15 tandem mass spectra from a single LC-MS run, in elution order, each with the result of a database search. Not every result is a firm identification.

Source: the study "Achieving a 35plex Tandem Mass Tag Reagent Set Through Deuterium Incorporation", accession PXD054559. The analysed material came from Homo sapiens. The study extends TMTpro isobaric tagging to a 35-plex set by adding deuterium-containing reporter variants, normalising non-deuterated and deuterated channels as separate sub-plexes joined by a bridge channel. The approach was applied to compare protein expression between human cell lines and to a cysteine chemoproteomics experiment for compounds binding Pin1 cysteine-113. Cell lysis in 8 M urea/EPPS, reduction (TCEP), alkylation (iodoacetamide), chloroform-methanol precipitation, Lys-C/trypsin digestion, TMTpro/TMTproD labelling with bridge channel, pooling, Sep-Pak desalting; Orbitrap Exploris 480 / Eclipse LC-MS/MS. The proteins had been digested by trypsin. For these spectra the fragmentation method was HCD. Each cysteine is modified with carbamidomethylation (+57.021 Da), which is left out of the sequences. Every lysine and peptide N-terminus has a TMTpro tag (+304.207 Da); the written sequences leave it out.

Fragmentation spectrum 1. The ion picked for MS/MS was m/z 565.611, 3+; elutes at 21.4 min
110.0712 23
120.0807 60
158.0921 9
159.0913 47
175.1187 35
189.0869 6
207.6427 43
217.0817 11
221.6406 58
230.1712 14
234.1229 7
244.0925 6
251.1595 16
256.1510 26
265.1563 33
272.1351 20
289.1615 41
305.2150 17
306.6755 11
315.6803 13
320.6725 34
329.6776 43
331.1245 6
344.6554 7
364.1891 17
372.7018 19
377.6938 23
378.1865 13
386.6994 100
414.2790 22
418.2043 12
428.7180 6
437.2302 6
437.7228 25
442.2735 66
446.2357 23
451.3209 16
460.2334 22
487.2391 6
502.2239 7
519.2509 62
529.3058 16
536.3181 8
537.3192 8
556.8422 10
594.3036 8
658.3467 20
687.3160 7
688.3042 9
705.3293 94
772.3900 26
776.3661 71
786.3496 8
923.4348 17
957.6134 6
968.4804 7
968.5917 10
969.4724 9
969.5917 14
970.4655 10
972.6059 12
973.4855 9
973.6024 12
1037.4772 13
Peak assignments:
175.1187: y1
289.1615: y2
418.2043: y3
519.2509: y4
705.3293: y5
776.3661: y6
923.4348: y7
1037.4772: y8
442.2735: b1
221.6406: b1²⁺
529.3058: b2
265.1563: b2²⁺
658.3467: b3
329.6776: b3²⁺
772.3900: b4
386.6994: b4²⁺
460.2334: b5²⁺
158.0921: y1-NH3
272.1351: y2-NH3
502.2239: y4-NH3
687.3160: y5-H2O
688.3042: y5-NH3
344.6554: y5-NH3²⁺
256.1510: b2-H2O²⁺
320.6725: b3-H2O²⁺
377.6938: b4-H2O²⁺
378.1865: b4-NH3²⁺
487.2391: b6-NH3²⁺
414.2790: a1
189.0869: int(SE-CO)
217.0817: int(SE)
244.0925: int(EN)
331.1245: int(SEN)
110.0712: imm. H
120.0807: imm. F
159.0913: imm. W
305.2150: tag ion
Best hit: HSENFAWTENR
P(correct): 0.99

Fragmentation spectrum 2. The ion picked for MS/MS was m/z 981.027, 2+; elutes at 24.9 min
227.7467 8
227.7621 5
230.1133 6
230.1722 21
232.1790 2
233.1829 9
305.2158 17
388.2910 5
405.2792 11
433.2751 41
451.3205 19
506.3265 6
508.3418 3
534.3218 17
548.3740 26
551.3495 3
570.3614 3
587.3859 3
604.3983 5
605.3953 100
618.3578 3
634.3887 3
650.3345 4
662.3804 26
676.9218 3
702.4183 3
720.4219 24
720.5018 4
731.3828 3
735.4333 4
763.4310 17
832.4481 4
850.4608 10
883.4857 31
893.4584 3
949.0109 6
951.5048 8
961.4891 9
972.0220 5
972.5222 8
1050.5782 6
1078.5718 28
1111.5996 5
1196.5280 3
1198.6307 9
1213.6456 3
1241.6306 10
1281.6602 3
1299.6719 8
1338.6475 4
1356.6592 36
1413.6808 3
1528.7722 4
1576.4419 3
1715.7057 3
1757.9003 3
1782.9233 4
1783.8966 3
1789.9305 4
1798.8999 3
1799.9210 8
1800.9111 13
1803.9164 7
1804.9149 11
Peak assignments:
451.3205: y1
548.3740: y2
605.3953: y3
720.4219: y4
883.4857: y5
1111.5996: y7
1198.6307: y8
1299.6719: y9
1528.7722: y11
433.2751: b1
534.3218: b2
662.3804: b3
763.4310: b4
850.4608: b5
1078.5718: b7
1241.6306: b8
1356.6592: b9
1413.6808: b10
587.3859: y3-H2O
702.4183: y4-H2O
1281.6602: y9-H2O
832.4481: b5-H2O
961.4891: b6-H2O
1338.6475: b9-H2O
405.2792: a1
506.3265: a2
634.3887: a3
735.4333: a4
1050.5782: a7
1213.6456: a8
972.0220: precursor-H2O²⁺
972.5222: precursor-NH3²⁺
230.1133: int(TQ)
305.2158: tag ion
Best hit: QTQTSEVYDGPK
P(correct): 0.99

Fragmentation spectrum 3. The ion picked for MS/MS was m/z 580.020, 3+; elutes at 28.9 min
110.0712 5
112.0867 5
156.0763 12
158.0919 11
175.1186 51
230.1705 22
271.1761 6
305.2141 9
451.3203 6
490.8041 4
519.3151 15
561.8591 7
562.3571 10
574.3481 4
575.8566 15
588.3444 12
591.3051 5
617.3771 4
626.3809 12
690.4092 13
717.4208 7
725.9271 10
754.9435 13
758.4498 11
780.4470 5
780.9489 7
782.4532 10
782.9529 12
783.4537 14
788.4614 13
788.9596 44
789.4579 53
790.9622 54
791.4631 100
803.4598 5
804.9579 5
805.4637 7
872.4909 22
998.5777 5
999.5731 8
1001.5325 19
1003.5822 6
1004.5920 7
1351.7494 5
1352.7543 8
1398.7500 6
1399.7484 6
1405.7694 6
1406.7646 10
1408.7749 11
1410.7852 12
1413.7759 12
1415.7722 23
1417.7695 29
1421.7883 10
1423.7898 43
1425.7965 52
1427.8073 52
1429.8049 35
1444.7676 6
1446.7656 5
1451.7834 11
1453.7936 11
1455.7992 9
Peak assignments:
175.1186: y1
588.3444: y5
758.4498: y7
872.4909: y8
1001.5325: y9
490.8041: b3²⁺
519.3151: b4²⁺
575.8566: b5²⁺
626.3809: b6²⁺
690.4092: b7²⁺
725.9271: b8²⁺
158.0919: y1-NH3
271.1761: y2-NH3
617.3771: b6-H2O²⁺
717.4208: b8-NH3²⁺
574.3481: precursor-NH3³⁺
112.0867: imm. R-NH3
305.2141: tag ion
Best hit: KENGITQALR
P(correct): 0.99

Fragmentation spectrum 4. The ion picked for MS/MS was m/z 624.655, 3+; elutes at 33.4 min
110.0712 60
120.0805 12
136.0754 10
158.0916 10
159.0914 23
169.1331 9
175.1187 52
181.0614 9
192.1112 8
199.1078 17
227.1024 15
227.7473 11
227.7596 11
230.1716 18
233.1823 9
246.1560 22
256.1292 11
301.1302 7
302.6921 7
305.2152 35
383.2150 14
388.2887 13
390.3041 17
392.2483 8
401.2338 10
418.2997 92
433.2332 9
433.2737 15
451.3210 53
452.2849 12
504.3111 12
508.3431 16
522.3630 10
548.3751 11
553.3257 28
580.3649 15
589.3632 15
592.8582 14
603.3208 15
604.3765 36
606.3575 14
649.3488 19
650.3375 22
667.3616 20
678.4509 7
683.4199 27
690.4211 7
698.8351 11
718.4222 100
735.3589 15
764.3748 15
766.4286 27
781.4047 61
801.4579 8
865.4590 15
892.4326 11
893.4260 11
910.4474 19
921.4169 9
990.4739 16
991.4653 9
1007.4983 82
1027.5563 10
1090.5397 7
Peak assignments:
175.1187: y1
246.1560: y2
383.2150: y3
192.1112: y3²⁺
553.3257: y5
667.3616: y6
781.4047: y7
910.4474: y8
1007.4983: y9
418.2997: b1
604.3765: b2
718.4222: b3
865.4590: b4
158.0916: y1-NH3
650.3375: y6-NH3
764.3748: y7-NH3
892.4326: y8-H2O
893.4260: y8-NH3
990.4739: y9-NH3
1090.5397: y10-CH4SO
801.4579: b4-CH4SO
1027.5563: b6-CH4SO
390.3041: a1
690.4211: a3
603.3208: precursor-CH4SO³⁺
199.1078: int(PE-CO)
227.1024: int(PE)
301.1302: int(WN)
110.0712: imm. H
159.0914: imm. W
305.2152: tag ion
Best hit: LWNM[Oxidation]PENNGLHAR
P(correct): 0.99

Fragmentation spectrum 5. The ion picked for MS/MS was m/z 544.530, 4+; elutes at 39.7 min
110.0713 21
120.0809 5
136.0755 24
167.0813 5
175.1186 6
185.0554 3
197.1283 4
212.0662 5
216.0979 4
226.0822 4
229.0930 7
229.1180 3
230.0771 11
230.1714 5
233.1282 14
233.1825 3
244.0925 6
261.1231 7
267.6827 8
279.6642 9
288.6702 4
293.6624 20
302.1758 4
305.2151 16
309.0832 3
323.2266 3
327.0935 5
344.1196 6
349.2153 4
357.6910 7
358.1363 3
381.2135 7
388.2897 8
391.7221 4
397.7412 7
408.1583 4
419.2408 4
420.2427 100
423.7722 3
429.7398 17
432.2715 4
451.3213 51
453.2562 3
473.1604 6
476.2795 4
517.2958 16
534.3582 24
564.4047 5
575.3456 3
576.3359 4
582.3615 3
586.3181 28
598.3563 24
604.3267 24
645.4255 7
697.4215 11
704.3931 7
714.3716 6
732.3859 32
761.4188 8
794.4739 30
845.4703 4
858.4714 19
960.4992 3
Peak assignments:
451.3213: y1
598.3563: y2
761.4188: y3
381.2135: y3²⁺
858.4714: y4
429.7398: y4²⁺
420.2427: b1
517.2958: b2
604.3267: b3
732.3859: b4
845.4703: b5
960.4992: b6
534.3582: y2-CH4SO
697.4215: y3-CH4SO
349.2153: y3-CH4SO²⁺
794.4739: y4-CH4SO
397.7412: y4-CH4SO²⁺
586.3181: b3-H2O
714.3716: b4-H2O
576.3359: a3
704.3931: a4
216.0979: int(SQ)
226.0822: int(NE-H2O)
229.0930: int(NN)
229.1180: int(ID)
230.0771: int(DN)
233.1282: int(PY-CO)
244.0925: int(NE)
261.1231: int(PY)
344.1196: int(DNN)
358.1363: int(NNE)
408.1583: int(PYM[Oxidation])
473.1604: int(DNNE)
136.0755: imm. Y
305.2151: tag ion
Best hit: DPSQIDNNEPYM[Oxidation]K
P(correct): 0.99

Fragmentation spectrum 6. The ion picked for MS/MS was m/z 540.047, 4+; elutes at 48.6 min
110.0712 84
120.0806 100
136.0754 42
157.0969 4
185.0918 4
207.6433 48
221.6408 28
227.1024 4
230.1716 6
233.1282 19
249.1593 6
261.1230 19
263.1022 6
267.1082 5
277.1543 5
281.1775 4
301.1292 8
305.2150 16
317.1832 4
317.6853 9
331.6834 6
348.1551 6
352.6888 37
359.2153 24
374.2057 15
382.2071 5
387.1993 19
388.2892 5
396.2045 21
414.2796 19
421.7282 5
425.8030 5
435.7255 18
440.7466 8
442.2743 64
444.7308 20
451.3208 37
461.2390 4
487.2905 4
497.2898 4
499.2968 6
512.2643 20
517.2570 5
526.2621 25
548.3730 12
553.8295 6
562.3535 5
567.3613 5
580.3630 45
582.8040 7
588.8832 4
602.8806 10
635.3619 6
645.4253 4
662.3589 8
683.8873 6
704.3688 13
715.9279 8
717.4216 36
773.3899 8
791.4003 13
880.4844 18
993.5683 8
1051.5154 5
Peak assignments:
451.3208: y1
580.3630: y2
717.4216: y3
359.2153: y3²⁺
880.4844: y4
440.7466: y4²⁺
993.5683: y5
497.2898: y5²⁺
553.8295: y6²⁺
635.3619: y7²⁺
683.8873: y8²⁺
442.2743: b1
221.6408: b1²⁺
704.3688: b3
352.6888: b3²⁺
791.4003: b4
396.2045: b4²⁺
444.7308: b5²⁺
1051.5154: b6
526.2621: b6²⁺
582.8040: b7²⁺
562.3535: y2-H2O
773.3899: b4-H2O
387.1993: b4-H2O²⁺
435.7255: b5-H2O²⁺
517.2570: b6-H2O²⁺
414.2796: a1
157.0969: int(SP-CO)
185.0918: int(SP)
233.1282: int(PY-CO)
249.1593: int(YL-CO)
261.1230: int(PY)
263.1022: int(FD)
267.1082: int(HE)
277.1543: int(YL)
301.1292: int(YH)
348.1551: int(SPY)
374.2057: int(PYL)
461.2390: int(SPYL)
487.2905: int(PYLL)
110.0712: imm. H
120.0806: imm. F
136.0754: imm. Y
305.2150: tag ion
Best hit: HFDSPYLLYHEK
P(correct): 0.99

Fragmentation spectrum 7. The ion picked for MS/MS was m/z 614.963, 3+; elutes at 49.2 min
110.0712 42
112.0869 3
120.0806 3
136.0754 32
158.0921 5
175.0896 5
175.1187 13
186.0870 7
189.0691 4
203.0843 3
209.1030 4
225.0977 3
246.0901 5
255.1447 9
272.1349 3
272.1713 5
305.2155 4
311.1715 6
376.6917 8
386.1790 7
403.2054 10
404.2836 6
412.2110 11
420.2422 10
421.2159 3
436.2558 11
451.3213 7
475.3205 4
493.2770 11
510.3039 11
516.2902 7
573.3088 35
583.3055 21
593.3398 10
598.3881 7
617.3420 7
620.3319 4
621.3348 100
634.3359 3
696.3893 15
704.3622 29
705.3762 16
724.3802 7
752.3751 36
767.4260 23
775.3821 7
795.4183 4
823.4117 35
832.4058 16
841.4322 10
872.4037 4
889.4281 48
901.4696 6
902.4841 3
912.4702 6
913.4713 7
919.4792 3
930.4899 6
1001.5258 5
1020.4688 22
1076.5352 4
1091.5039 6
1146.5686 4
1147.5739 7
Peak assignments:
175.1187: y1
403.2054: y3
516.2902: y4
573.3088: y5
775.3821: y7
832.4058: y8
889.4281: y9
1020.4688: y10
1091.5039: y11
436.2558: b1
493.2770: b2
621.3348: b3
752.3751: b4
823.4117: b5
158.0921: y1-NH3
272.1349: y2-NH3
386.1790: y3-NH3
872.4037: y9-NH3
593.3398: a3
724.3802: a4
795.4183: a5
175.0896: int(MA-CO)
186.0870: int(GQ)
189.0691: int(MG)
203.0843: int(MA)
246.0901: int(MGG)
112.0869: imm. R-NH3
305.2155: tag ion
Best hit: MGQMAMGGAMGINNR
P(correct): 0.99
Another precursor seems to contribute: DYIAYAHSTIMPR, charge 3, m/z 614.66; its peaks: y2 272.1713, b2 583.3055, y5 617.3420, b3 696.3893, b4 767.4260, y7 841.4322, y8 912.4702, b5 930.4899, b6 1001.5258, y10 1146.5686

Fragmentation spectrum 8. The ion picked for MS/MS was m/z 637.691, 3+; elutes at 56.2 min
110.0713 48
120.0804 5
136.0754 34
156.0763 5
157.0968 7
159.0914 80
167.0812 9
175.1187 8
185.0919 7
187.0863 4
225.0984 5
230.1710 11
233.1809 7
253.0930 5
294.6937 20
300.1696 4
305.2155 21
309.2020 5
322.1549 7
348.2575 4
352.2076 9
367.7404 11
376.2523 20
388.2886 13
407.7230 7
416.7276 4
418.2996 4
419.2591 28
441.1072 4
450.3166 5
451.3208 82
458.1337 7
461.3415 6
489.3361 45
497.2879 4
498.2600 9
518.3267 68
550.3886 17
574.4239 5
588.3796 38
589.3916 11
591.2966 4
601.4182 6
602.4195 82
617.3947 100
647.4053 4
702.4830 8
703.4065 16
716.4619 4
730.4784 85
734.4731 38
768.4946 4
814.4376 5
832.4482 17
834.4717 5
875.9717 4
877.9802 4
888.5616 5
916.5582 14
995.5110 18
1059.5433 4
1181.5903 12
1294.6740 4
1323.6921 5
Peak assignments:
451.3208: y1
588.3796: y2
294.6937: y2²⁺
703.4065: y3
352.2076: y3²⁺
832.4482: y4
416.7276: y4²⁺
995.5110: y5
498.2600: y5²⁺
1181.5903: y6
591.2966: y6²⁺
1294.6740: y7
419.2591: b1
518.3267: b2
617.3947: b3
730.4784: b4
916.5582: b5
1323.6921: b8
814.4376: y4-H2O
407.7230: y4-H2O²⁺
702.4830: a4
888.5616: a5
225.0984: int(DH-CO)
253.0930: int(DH)
300.1696: int(IW)
110.0713: imm. H
136.0754: imm. Y
159.0914: imm. W
305.2155: tag ion
Best hit: NVVIWYEDHK
P(correct): 0.99

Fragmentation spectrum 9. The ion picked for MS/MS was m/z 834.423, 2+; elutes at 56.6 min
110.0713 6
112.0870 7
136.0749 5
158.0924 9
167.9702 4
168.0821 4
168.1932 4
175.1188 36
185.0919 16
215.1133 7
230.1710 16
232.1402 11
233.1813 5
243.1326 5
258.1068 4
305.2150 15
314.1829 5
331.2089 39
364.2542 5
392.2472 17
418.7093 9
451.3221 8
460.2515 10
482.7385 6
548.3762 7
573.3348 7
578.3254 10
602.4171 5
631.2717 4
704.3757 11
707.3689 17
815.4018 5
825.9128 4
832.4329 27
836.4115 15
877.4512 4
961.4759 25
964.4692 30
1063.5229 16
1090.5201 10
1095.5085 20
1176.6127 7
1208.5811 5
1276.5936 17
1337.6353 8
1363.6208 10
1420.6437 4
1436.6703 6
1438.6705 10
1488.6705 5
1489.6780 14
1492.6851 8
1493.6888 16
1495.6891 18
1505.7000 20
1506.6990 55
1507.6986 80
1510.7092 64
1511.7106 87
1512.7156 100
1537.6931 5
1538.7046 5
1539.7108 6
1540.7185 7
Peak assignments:
175.1188: y1
232.1402: y2
331.2089: y3
460.2515: y4
573.3348: y5
704.3757: y6
832.4329: y7
961.4759: y8
1090.5201: y9
1276.5936: y10
392.2472: b1
578.3254: b2
707.3689: b3
836.4115: b4
964.4692: b5
1095.5085: b6
1337.6353: b8
158.0924: y1-NH3
215.1133: y2-NH3
314.1829: y3-NH3
815.4018: y7-NH3
364.2542: a1
825.9128: precursor-NH3²⁺
112.0870: imm. R-NH3
305.2150: tag ion
Best hit: SWEEQMIEVGR
P(correct): 0.99

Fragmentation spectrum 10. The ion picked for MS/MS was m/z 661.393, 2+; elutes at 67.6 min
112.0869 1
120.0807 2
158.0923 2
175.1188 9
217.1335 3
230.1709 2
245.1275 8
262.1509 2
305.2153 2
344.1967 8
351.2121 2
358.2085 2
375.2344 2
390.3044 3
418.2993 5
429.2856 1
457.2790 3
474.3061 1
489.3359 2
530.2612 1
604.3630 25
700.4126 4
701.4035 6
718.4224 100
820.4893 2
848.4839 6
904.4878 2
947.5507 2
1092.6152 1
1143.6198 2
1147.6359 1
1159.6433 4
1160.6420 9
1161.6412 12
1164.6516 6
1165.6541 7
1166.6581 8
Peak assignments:
175.1188: y1
262.1509: y2
375.2344: y3
474.3061: y4
718.4224: y6
904.4878: y8
418.2993: b1
489.3359: b2
604.3630: b3
848.4839: b5
947.5507: b6
158.0923: y1-NH3
245.1275: y2-NH3
358.2085: y3-NH3
457.2790: y4-NH3
700.4126: y6-H2O
390.3044: a1
820.4893: a5
344.1967: int(PFV)
112.0869: imm. R-NH3
120.0807: imm. F
305.2153: tag ion
Best hit: IADPFVLSR
P(correct): 0.99

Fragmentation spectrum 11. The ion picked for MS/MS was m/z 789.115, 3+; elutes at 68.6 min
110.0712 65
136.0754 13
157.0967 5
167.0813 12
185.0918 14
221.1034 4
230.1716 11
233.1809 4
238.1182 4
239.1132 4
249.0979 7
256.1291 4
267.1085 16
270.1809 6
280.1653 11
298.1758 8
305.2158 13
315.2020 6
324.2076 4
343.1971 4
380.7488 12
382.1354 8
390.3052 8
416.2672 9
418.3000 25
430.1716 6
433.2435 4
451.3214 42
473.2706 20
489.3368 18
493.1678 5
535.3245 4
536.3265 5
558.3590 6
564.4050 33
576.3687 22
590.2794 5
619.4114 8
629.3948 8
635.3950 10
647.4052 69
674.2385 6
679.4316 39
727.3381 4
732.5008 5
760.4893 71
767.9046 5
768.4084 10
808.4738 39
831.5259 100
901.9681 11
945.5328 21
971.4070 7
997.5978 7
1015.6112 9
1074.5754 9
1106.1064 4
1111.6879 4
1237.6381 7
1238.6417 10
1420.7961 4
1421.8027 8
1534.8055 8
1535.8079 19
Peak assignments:
451.3214: y1
564.4050: y2
679.4316: y3
808.4738: y4
945.5328: y5
473.2706: y5²⁺
1074.5754: y6
1237.6381: y7
1534.8055: y10
767.9046: y10²⁺
418.3000: b1
489.3368: b2
576.3687: b3
647.4052: b4
760.4893: b5
831.5259: b6
1015.6112: b8
1420.7961: b11
558.3590: b3-H2O
629.3948: b4-H2O
997.5978: b8-H2O
390.3052: a1
619.4114: a4
157.0967: int(PS-CO)
167.0813: int(PS-H2O)
185.0918: int(PS)
238.1182: int(APS-H2O)
239.1132: int(EH-CO)
249.0979: int(EH-H2O)
256.1291: int(APS)
267.1085: int(EH)
280.1653: int(PSI-H2O)
298.1758: int(PSI)
343.1971: int(ASAL)
382.1354: int(HED)
430.1716: int(YEH)
590.2794: int(PSIYE)
727.3381: int(PSIYEH)
110.0712: imm. H
136.0754: imm. Y
305.2158: tag ion
1238.6417: y7 isotope
Best hit: LASALAPSIYEHEDIK
P(correct): 0.99

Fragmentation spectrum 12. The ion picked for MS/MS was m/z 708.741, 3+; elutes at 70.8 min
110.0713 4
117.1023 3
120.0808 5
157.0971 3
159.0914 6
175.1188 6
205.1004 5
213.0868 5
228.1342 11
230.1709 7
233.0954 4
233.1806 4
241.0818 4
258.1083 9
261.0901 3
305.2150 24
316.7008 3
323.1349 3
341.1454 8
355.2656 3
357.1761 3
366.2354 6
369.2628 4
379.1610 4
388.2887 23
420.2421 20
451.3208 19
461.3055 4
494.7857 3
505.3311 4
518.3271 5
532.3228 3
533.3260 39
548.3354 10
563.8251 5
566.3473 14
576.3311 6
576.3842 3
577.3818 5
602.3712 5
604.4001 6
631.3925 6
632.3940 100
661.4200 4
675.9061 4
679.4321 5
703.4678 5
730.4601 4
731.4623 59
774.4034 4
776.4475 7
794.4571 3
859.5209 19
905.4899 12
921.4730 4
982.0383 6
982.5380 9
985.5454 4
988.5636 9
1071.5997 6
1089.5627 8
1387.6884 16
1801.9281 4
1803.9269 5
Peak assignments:
175.1188: y1
774.4034: y5
921.4730: y6
1089.5627: y8
1387.6884: y11
369.2628: b1²⁺
461.3055: b3²⁺
518.3271: b4²⁺
602.3712: b6²⁺
675.9061: b7²⁺
120.0808: imm. F
159.0914: imm. W
305.2150: tag ion
Best hit: KPSNPAFWWINR
P(correct): 0.90

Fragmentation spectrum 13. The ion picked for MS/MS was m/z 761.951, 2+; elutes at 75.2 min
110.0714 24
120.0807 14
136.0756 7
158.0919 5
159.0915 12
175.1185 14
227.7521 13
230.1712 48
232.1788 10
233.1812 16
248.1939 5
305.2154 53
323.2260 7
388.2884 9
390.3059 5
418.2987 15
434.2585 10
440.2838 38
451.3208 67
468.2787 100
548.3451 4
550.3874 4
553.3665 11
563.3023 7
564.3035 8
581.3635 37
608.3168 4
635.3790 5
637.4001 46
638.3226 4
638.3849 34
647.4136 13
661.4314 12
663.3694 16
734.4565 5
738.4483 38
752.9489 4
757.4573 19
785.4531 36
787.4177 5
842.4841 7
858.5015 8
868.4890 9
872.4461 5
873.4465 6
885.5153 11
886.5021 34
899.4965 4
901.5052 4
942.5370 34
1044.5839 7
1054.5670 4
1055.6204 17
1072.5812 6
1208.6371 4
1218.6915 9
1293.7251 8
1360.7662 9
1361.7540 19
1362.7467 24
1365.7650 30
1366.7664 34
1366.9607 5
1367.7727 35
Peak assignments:
451.3208: y1
637.4001: y2
738.4483: y3
885.5153: y4
942.5370: y5
1055.6204: y6
468.2787: b1
581.3635: b2
638.3849: b3
785.4531: b4
886.5021: b5
1072.5812: b6
434.2585: y4-H2O²⁺
868.4890: b5-H2O
1054.5670: b6-H2O
440.2838: a1
553.3665: a2
757.4573: a4
858.5015: a5
1044.5839: a6
752.9489: precursor-H2O²⁺
120.0807: imm. F
136.0756: imm. Y
159.0915: imm. W
305.2154: tag ion
Best hit: YIGFTWK
P(correct): 0.99

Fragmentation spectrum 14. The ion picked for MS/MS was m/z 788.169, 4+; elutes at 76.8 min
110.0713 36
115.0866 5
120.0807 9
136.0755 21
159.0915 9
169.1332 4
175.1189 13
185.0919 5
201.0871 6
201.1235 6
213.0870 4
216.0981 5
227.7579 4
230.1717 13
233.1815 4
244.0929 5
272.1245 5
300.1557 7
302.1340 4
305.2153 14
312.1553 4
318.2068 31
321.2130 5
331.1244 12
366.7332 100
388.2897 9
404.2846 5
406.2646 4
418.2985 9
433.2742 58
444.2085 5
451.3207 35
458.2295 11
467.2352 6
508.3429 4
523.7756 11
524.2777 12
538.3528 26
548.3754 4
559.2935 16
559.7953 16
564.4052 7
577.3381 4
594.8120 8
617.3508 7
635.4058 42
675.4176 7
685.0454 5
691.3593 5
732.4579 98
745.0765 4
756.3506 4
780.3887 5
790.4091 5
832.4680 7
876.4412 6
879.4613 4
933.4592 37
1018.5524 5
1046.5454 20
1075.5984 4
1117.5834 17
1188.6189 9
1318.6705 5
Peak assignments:
451.3207: y1
538.3528: y2
635.4058: y3
318.2068: y3²⁺
732.4579: y4
366.7332: y4²⁺
433.2742: b1
876.4412: b6
933.4592: b7
1046.5454: b8
1117.5834: b9
1188.6189: b10
1018.5524: a8
185.0919: int(PS)
201.0871: int(AE)
201.1235: int(IS)
216.0981: int(SQ)
244.0929: int(QD)
272.1245: int(AAE)
300.1557: int(LEG)
302.1340: int(AET)
331.1244: int(SQD)
444.2085: int(ISQD)
305.2153: tag ion
Best hit: QPSGDSGLAAETSAISQDLEGVPPSK
P(correct): 0.90

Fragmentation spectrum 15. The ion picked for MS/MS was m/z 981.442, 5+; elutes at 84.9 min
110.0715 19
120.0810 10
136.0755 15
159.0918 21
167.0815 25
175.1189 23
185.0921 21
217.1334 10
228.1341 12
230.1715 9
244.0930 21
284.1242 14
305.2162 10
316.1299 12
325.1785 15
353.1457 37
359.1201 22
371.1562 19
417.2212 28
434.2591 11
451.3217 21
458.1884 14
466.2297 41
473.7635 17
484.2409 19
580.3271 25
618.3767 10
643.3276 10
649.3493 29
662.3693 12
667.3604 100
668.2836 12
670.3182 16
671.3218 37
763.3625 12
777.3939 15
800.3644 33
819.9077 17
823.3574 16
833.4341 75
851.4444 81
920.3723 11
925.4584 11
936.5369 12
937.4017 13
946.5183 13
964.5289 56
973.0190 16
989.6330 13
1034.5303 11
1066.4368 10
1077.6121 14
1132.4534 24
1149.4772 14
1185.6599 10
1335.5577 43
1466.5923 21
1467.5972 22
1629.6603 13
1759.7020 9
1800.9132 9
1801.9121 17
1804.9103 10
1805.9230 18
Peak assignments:
175.1189: y1
823.3574: y6
937.4017: y7
1066.4368: y8
580.3271: b3
667.3604: b4
851.4444: b6
964.5289: b7
1077.6121: b8
920.3723: y7-NH3
1466.5923: y11-CH4SO
1629.6603: y12-CH4SO
649.3493: b4-H2O
833.4341: b6-H2O
946.5183: b7-H2O
936.5369: a7
359.1201: int(NED)
458.1884: int(NEDV)
110.0715: imm. H
120.0810: imm. F
136.0755: imm. Y
159.0918: imm. W
305.2162: tag ion
1467.5972: y11-CH4SO isotope
Best hit: SSTSPSIINEDVIINGHSHEDDNPFAEYM[Oxidation]WMENEEEFNR
P(correct): 0.35
Alternatives: SSTSPSIINEDVIINGHSHEDDNPFAEYMWM[Oxidation]ENEEEFNR 0.20